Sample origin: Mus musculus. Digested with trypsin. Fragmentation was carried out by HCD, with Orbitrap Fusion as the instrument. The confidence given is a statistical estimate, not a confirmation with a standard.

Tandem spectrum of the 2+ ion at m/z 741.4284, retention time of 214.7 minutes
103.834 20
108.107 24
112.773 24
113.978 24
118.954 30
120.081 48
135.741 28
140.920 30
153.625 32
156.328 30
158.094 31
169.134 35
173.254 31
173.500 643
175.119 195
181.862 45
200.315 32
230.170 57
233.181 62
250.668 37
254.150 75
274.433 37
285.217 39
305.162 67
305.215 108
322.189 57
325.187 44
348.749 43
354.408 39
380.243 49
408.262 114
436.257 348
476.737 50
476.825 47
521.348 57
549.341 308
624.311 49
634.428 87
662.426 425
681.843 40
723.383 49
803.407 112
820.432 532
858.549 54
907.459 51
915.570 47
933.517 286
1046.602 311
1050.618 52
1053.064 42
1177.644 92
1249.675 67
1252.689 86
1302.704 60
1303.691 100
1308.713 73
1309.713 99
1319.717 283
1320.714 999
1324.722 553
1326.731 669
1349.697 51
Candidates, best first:
* [TMTpro]-MILPVGASSFR (very strong, 99%)
PTMs: a TMTpro tag on the N-terminus
Intensity explained: 41%
Neutral mass: 1480.842 Da
Peak annotations:
120.081 → immonium F
158.094 → y_1-NH3+
175.119 → y_1+
254.150 → internal PVG
305.162 → y_2-NH3+
305.215 → cleaved tag
322.189 → y_2+
325.187 → internal PVGA
408.262 → a_1+
436.257 → b_1+
521.348 → a_2+
549.341 → b_2+
624.311 → y_6+
634.428 → a_3+
662.426 → b_3+
723.383 → y_7+
803.407 → y_8-NH3+
820.432 → y_8+
858.549 → b_5+
915.570 → b_6+
933.517 → y_9+
1046.602 → y_10+